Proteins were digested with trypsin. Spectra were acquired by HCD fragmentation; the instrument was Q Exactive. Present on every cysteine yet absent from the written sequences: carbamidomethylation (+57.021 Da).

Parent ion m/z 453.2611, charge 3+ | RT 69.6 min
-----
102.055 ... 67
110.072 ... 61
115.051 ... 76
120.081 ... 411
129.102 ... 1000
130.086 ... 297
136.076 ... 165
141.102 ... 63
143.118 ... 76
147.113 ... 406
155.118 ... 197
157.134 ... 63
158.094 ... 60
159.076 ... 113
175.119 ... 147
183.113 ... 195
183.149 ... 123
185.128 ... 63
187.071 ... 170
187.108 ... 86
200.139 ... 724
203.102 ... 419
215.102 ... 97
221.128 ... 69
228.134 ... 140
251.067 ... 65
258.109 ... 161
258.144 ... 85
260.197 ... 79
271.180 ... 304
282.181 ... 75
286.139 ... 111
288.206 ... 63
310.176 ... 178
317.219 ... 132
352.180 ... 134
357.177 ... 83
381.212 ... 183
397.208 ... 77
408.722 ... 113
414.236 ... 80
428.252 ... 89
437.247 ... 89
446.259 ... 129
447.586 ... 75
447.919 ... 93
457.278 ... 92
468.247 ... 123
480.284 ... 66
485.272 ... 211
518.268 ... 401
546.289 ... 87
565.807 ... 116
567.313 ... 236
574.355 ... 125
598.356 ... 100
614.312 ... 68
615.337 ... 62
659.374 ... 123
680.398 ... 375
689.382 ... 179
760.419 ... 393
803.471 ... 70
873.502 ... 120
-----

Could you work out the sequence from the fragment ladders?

Precursor record: m/z 453.2611 | charge 3+ | neutral mass 1356.761 Da.

y ions: C-terminus first, starting mass water plus a proton (19.018):
y1 147.113: +128.095 = K
y2 260.197: +113.084 = L/I
y3 317.219: +57.022 = G
y4 446.259: +129.040 = E
y5 574.355: +128.096 = K
y6 689.382: +115.027 = D
y7 760.419: +71.037 = A
y8 873.502: +113.083 = L/I
MH+ exceeds the last y ion by 484.27, corresponding to an unassigned stretch

Reading the b ions from the N-terminus, with a proton (1.007) as the start:
b(n) 414.236: +413.229 = an unassigned stretch
b(n) 485.272: +71.036 = A
b(n) 598.356: +113.084 = L/I

Partial sequence: [413.229]ALADKEGLK. L is written for L/I.

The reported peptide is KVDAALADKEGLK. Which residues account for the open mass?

- KVDA: calculated 413.227, observed 413.229
Whole peptide: calculated 1356.761 Da, measured 1356.761.

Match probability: 0.99
Identified fragments: 147.11 = y_1; 260.20 = y_2; 317.22 = y_3; 446.26 = y_4; 574.36 = y_5; 689.38 = y_6; 760.42 = y_7; 873.50 = y_8; 565.81 = y_11++; 615.34 = y_12++; 414.24 = b_4; 485.27 = b_5; 598.36 = b_6; 129.10 = y_1-H2O; 130.09 = y_1-NH3; 428.25 = y_4-H2O; 397.21 = b_4-NH3; 468.25 = b_5-NH3; 457.28 = a_5; 447.59 = precursor-NH3+++; 258.11 = internal DAA; 286.14 = internal VDA; 357.18 = internal VDAA; 102.06 = imm(E); 447.92 = precursor-NH3+++ isotope